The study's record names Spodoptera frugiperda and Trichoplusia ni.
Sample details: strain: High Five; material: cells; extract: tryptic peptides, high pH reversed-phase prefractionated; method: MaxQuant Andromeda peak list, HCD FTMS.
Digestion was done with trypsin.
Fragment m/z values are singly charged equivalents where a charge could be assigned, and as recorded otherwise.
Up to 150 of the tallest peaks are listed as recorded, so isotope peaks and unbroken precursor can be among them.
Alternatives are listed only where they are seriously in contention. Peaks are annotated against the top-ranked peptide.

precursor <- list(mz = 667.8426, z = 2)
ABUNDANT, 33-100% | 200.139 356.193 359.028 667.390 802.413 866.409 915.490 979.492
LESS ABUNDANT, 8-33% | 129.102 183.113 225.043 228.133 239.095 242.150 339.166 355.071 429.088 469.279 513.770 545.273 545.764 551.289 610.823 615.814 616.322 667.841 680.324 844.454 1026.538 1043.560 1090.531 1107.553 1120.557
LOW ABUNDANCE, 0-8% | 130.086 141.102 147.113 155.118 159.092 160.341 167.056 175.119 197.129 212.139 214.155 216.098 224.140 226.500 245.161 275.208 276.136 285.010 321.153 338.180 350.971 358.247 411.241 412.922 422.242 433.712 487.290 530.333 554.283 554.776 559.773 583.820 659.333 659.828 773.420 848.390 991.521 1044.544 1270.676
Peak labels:
147.11,y1 +K
275.21,y2 +K
422.24,y3 +M(ox)
551.29,y4 +E
680.32,y5 +E
866.41,y6 +W
433.71,y6^2+
979.49,y7 +L
1107.55,y8 +Q
554.28,y8^2+
610.82,y9^2+ +L
228.13,b2 +NL
356.19,b3 +Q
469.28,b4 +L
129.10,y1-H2O
130.09,y1-NH3
358.25,y3-CH4SO
487.29,y4-CH4SO
802.41,y6-CH4SO
848.39,y6-H2O
915.49,y7-CH4SO
1043.56,y8-CH4SO
1090.53,y8-NH3
545.27,y8-H2O^2+
545.76,y8-NH3^2+
338.18,b3-H2O
339.17,b3-NH3
200.14,a2
659.33,parent-NH3^2+
667.84,parent^2+
214.16,int(LQ-CO)
242.15,int(LQ)
276.14,int(M(ox)K)
159.09,immonium W
Peptide candidates:
  NLQLWEEM(ox)KK	confident
Modifications: oxidation on M8; Calculated monoisotopic mass: 1333.6700 Da; Explained intensity: 60%; Cleavages seen: 9 of 9; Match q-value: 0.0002; Precursor neutral mass: 1333.671 Da